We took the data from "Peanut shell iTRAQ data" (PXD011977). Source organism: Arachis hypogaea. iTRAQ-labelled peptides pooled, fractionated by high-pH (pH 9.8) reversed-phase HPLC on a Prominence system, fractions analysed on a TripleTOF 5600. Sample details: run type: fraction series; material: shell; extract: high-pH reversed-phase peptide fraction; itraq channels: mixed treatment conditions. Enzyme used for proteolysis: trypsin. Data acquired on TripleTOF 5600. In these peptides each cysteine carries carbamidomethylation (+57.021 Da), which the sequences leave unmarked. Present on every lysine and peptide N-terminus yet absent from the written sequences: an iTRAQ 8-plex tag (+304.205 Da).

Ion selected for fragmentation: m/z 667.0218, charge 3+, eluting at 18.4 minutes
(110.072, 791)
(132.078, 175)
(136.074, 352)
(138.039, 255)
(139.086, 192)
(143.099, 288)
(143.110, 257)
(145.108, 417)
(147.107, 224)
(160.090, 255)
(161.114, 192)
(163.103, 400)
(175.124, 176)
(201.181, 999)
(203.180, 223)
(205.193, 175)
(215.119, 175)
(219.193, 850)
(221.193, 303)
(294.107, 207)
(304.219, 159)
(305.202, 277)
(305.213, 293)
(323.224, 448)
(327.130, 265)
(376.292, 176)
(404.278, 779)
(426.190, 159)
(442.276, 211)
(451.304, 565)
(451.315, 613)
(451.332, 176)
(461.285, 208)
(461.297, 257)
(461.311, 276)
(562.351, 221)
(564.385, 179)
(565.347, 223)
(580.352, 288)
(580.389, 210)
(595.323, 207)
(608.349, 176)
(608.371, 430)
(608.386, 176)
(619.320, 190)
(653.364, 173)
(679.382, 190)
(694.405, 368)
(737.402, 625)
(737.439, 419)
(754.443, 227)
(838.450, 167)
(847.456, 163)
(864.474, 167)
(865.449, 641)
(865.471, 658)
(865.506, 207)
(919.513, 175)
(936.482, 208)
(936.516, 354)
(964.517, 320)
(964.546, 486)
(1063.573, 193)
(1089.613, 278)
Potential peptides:
#1 VGFEQVVNQNEK (confidence 99%)
Modifications: only the fixed ones
Mass error: -28.0 ppm
Intensity explained: 31%
Bonds covered: 10 of 11
Protein: AB hydrolase-1 domain-containing protein (Ahy_B04g072242, A0A444ZMU5)
Location: 102-113
Protein's organism: Arachis hypogaea
Peaks accounted for:
| m/z | ion |
|---|---|
| 305.213 | tag ion |
| 376.292 | a1 |
| 404.278 | b1 |
| 451.315 | y1 |
| 461.297 | b2 |
| 562.351 | y2-H2O |
| 580.352 | y2 |
| 580.389 | a3 |
| 608.371 | b3 |
| 694.405 | y3 |
| 737.402 | b4 |
| 847.456 | b5-H2O |
| 865.471 | b5 |
| 919.513 | y5-NH3 |
| 936.516 | y5 |
| 964.546 | b6 |
| 1063.573 | b7 |